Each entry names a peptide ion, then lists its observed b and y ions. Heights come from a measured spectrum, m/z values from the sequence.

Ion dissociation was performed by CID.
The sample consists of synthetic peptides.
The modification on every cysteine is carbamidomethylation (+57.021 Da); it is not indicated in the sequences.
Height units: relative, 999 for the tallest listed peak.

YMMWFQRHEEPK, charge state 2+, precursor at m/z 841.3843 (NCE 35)
719.805,999 = b10++
1438.603,727 = b10
1309.561,343 = b9
639.310,307 = y5
795.411,242 = y6
694.332,242 = y10++
768.332,238 = b11++
1070.538,212 = y8
655.284,189 = b9++
295.111,163 = b2
1043.459,158 = b7
1180.518,151 = b8
502.251,126 = y4
522.233,115 = b7++
426.152,115 = b3
759.299,84 = b5
1256.617,61 = y9
398.209,49 = y6++
759.853,48 = y11++
923.469,47 = y7
244.166,45 = y2
887.358,36 = b6
462.238,27 = y7++
612.231,25 = b4
373.208,23 = y3
535.773,18 = y8++
1387.658,17 = y10
1535.656,3 = b11

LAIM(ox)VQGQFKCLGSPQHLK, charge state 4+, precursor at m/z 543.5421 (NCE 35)
663.013,999 = y17+++
260.197,452 = y2
686.692,443 = y18+++
525.314,218 = y4
576.307,204 = y15+++
622.367,197 = y5
625.319,186 = y16+++
750.393,170 = y13++
766.421,155 = y7
500.598,134 = y13+++
863.956,118 = y15++
185.128,112 = b2
721.882,94 = y12++
709.399,92 = y6
520.271,79 = y9++
311.687,75 = y5++
445.248,72 = b4
672.375,70 = b6
814.422,70 = y14++
397.256,42 = y3
646.828,41 = b11++
729.396,40 = b7
298.213,40 = b3
355.203,37 = y6++
584.319,35 = y10++
731.881,34 = b13++
440.256,30 = y8++
937.474,29 = y16++
703.370,28 = b12++
857.455,18 = b8
879.505,18 = y8
199.132,17 = y3++
347.183,16 = y9+++
775.397,12 = b14++
1039.535,12 = y9
263.161,9 = y4++
1004.523,9 = b9
256.145,8 = y7+++
237.138,4 = y6+++
956.482,4 = b17++
208.127,2 = y5+++
1029.535,1 = y18++
1132.618,1 = b10
543.284,1 = y14+++
544.316,1 = b5

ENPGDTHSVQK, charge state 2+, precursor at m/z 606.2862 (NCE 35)
484.743,999 = y9++
968.480,225 = y9
699.378,76 = y6
541.765,54 = y10++
461.272,50 = y4
1065.460,37 = b10
871.427,30 = y8
244.093,26 = b2
814.405,24 = y7
533.233,24 = b10++
374.240,21 = y3
937.401,19 = b9
751.301,16 = b7
275.171,13 = y2
469.204,11 = b9++
838.333,10 = b8
398.167,5 = b4
376.154,5 = b7++
436.217,4 = y8++
419.670,4 = b8++
407.706,4 = y7++
341.146,3 = b3
350.193,2 = y6++
299.669,1 = y5++
1082.522,1 = y10

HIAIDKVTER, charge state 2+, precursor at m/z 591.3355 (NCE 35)
931.521,999 = y8
522.806,256 = y9++
251.150,253 = b2
632.373,206 = y5
860.484,155 = y7
747.400,150 = y6
550.298,112 = b5
304.162,104 = y2
1044.605,73 = y9
504.278,54 = y4
504.280,54 = b9++
1007.552,40 = b9
435.271,38 = b4
322.187,37 = b3
466.264,37 = y8++
405.209,28 = y3
678.393,21 = b6
777.462,21 = b7
430.745,14 = y7++
175.119,13 = y1
878.509,5 = b8
374.203,4 = y6++
389.235,2 = b7++

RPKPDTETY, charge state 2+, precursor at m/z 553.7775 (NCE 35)
463.241,999 = b8++
254.161,754 = b2
824.426,637 = b7
594.336,501 = b5
283.129,389 = y2
853.394,377 = y7
382.256,311 = b3
412.717,221 = b7++
695.383,212 = b6
725.299,203 = y6
182.081,118 = y1
925.474,95 = b8
513.219,88 = y4
348.195,72 = b6++
950.447,44 = y8
297.672,24 = b5++
628.246,17 = y5
427.201,17 = y7++
479.309,14 = b4
475.727,5 = y8++
240.158,1 = b4++

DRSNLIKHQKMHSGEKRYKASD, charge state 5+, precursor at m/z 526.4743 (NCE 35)
586.294,999 = b5
699.378,699 = b6
496.933,655 = b12+++
827.473,478 = b7
639.315,473 = y11++
704.836,236 = y12++
473.210,216 = b4
610.847,212 = b10++
681.690,209 = y17+++
901.442,194 = y15++
630.664,194 = b16+++
682.697,168 = b17+++
768.883,123 = y13++
482.770,119 = b8++
555.611,117 = y14+++
546.799,108 = b9++
544.951,107 = b14+++
676.367,103 = b11++
832.912,86 = y14++
512.924,76 = y13+++
221.077,70 = y2
744.896,66 = b12++
370.190,56 = y6++
498.759,51 = y8++
757.399,39 = y19+++
739.373,37 = y6
359.167,34 = b3
867.468,33 = y7
293.651,31 = b5++
719.385,29 = y18+++
1053.532,29 = y9
272.135,27 = b2
350.193,26 = b6++
292.114,24 = y3
292.140,24 = y5++
414.240,23 = b7++
1140.564,21 = y10
881.444,18 = b15++
964.532,18 = b8
816.923,14 = b14++
788.412,9 = b13++
838.443,8 = y21+++
380.860,8 = y10+++
779.750,8 = b19+++
965.489,7 = y16++
786.410,7 = y20+++
996.511,6 = y8
832.440,6 = b21+++
247.129,5 = y6+++
276.496,4 = b7+++
1092.591,4 = b9
322.182,4 = b8+++
210.608,3 = y4++
289.828,2 = y7+++
180.087,2 = b3++
1408.664,2 = y12
1277.623,1 = y11
1135.595,1 = y19++
945.492,1 = b16++
1248.156,1 = b21++
1536.759,1 = y13
1220.686,1 = b10
1078.573,1 = y18++
1023.542,1 = b17++
1488.785,1 = b12

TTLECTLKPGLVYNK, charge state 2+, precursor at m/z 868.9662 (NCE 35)
790.446,999 = y7
918.541,256 = y8
767.919,213 = y13++
1031.625,144 = y9
711.376,136 = y12++
1313.713,131 = b12
1132.672,128 = y10
1292.703,124 = y11
819.392,117 = b7
646.855,115 = y11++
1476.777,103 = b13
424.219,95 = y3
523.287,78 = y4
947.487,59 = b8
1214.645,46 = b11
795.913,42 = b14++
706.308,42 = b6
1421.746,41 = y12
1590.820,33 = b14
818.442,33 = y14++
1534.830,31 = y13
693.393,31 = y6
445.229,30 = b4
636.372,25 = y5
261.156,22 = y2
605.260,21 = b5
1044.539,16 = b9
657.360,15 = b12++
566.840,10 = y10++
516.316,8 = y9++
1101.561,8 = b10
316.187,8 = b3
474.247,7 = b8++
551.284,3 = b10++

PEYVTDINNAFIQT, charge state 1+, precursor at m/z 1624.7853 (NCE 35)
1505.727,999 = b13
1377.668,963 = b12
1264.584,561 = b11
1117.516,549 = b10
705.309,327 = b6
818.393,227 = b7
932.436,223 = b8
1046.479,166 = b9
920.484,90 = y8
807.400,73 = y7
590.282,58 = b5
489.234,48 = b4
1398.690,32 = y12
1136.558,31 = y10
1235.627,21 = y11
1035.510,17 = y9
693.357,17 = y6
1527.733,9 = y13
579.314,8 = y5
508.277,5 = y4

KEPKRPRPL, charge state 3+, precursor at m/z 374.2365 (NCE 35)
368.727,999 = b6++
432.282,360 = y7++
496.804,179 = y8++
229.155,116 = y2
482.309,38 = y4
320.200,26 = b5++
242.150,21 = b4++
319.708,21 = y5++
483.293,20 = b4
132.102,18 = y1
446.777,15 = b7++
355.198,15 = b3
495.304,14 = b8++
383.756,6 = y6++
258.145,6 = b2
736.446,4 = b6
385.256,3 = y3

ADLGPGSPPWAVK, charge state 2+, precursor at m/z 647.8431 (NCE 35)
697.403,999 = y6
469.758,592 = y9++
938.509,592 = y9
554.811,458 = y11++
598.283,408 = b7
498.269,336 = y10++
995.531,204 = y10
784.435,153 = y7
357.177,146 = b4
1148.573,136 = b12
841.457,73 = y8
1049.505,59 = b11
978.468,58 = b10
511.251,48 = b6
317.218,47 = y3
600.350,37 = y5
246.181,32 = y2
300.155,28 = b3
612.325,17 = y12++
503.298,14 = y4
454.230,13 = b5
792.389,13 = b9
421.232,8 = y8++
695.336,7 = b8
349.205,5 = y6++
1108.615,5 = y11
392.721,2 = y7++
187.071,1 = b2

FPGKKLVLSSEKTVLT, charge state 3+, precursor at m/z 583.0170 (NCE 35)
814.493,999 = b15++
757.951,355 = b14++
442.292,164 = b8++
864.467,114 = y8
657.893,101 = b12++
485.808,87 = b9++
800.488,78 = y15++
777.435,75 = y7
751.961,63 = y14++
708.417,59 = b13++
690.403,57 = y6
770.492,57 = b7
529.324,49 = b10++
593.845,38 = b11++
561.361,35 = y5
883.576,31 = b8
233.150,31 = y2
385.750,29 = b7++
977.551,22 = y9
245.128,21 = b2
723.451,18 = y13++
671.424,17 = b6
659.403,15 = y12++
970.608,13 = b9
433.266,11 = y4
489.279,11 = y9++
538.814,9 = y10++
430.245,8 = b4
558.340,7 = b5
1186.683,5 = b11
389.221,4 = y7++
1076.620,3 = y10
279.674,2 = b5++
336.216,2 = b6++
302.150,2 = b3
1057.641,2 = b10
595.356,1 = y11++
1189.704,1 = y11
332.218,1 = y3
1314.778,1 = b12
281.184,1 = y5++

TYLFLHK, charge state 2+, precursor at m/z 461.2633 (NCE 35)
657.408,999 = y5
544.324,402 = y4
265.118,397 = b2
378.202,92 = b3
775.414,90 = b6
397.256,86 = y3
284.172,50 = y2
329.208,44 = y5++
820.472,37 = y6
147.113,26 = y1
525.271,22 = b4
638.355,13 = b5
388.211,2 = b6++

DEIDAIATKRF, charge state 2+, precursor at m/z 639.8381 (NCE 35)
622.367,999 = y5
517.803,612 = y9++
921.515,549 = y8
806.488,530 = y7
735.451,509 = y6
582.325,438 = y10++
551.330,351 = y4
557.299,318 = b10++
544.225,261 = b5
245.077,260 = b2
461.261,199 = y8++
403.748,185 = y7++
473.188,121 = b4
450.282,104 = y3
1034.599,104 = y9
322.187,99 = y2
358.161,86 = b3
657.309,65 = b6
728.346,45 = b7
368.229,37 = y6++
829.394,24 = b8
957.489,4 = b9
479.248,4 = b9++
1113.590,2 = b10
311.687,1 = y5++
1163.642,1 = y10